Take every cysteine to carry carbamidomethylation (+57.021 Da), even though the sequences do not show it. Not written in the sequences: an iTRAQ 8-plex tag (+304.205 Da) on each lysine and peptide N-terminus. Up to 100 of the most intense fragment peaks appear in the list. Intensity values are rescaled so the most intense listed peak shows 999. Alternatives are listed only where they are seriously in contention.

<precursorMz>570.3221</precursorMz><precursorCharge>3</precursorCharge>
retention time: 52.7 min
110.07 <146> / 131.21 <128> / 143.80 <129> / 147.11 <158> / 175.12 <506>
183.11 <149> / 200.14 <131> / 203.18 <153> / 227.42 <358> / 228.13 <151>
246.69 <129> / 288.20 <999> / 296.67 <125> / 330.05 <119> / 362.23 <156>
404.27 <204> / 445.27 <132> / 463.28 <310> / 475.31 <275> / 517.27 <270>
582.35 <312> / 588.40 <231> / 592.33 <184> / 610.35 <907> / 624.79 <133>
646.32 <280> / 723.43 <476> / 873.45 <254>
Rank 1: GTFLINLEGGDIR (firm)
PTMs: only the fixed ones
Formula: C69[13C]7H125N20[15N]O23
Matched intensity: 68%
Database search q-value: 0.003
Order not shown by the fragments: N6-L7, G9-D11
Peak assignments: 288.20: y2+ | 610.35: b3+ | 175.12: y1+ | 723.43: b4+ | 582.35: a3+ | 463.28: b2+ | 646.32: y6+ | 517.27: y5+ | 873.45: y8+ | 592.33: b3-H2O+ | 362.23: b1+ | 228.13: int(IN) | 445.27: b2-H2O+ | 200.14: int(IN-CO)

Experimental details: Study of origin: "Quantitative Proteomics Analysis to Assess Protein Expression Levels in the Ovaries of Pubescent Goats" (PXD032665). The origin of the sample is Capra hircus. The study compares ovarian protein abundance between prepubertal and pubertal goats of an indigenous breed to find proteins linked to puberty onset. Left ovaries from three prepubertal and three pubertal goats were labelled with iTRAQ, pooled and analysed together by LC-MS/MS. Conditions of this sample: strain: Anhui white goat; material: ovary; itraq mix: prepubertal and pubertal ovaries. The enzyme used for digestion was trypsin. The data come from Q Exactive HF.